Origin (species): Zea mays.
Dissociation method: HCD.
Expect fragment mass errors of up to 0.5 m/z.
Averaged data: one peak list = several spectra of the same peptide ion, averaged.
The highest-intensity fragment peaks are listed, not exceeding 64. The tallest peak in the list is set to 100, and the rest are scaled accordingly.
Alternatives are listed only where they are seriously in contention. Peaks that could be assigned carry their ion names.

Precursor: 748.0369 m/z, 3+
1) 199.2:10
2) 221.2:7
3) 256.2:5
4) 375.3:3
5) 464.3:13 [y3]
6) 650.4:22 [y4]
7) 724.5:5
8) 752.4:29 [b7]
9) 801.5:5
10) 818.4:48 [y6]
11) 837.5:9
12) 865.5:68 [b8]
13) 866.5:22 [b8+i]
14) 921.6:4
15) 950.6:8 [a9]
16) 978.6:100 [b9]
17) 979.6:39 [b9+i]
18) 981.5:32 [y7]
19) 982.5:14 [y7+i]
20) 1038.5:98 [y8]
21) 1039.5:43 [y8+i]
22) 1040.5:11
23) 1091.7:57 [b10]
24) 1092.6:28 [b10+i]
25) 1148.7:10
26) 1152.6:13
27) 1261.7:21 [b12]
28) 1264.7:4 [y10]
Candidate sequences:
* AVEDHAELLLLGYAPWC(cam)ER (confident)
Elemental formula: C101H152N26O30S | Calculated monoisotopic mass: 2241.0888 Da | Order not fixed by the main ion series: A1-E7, A14-P15, C17-R19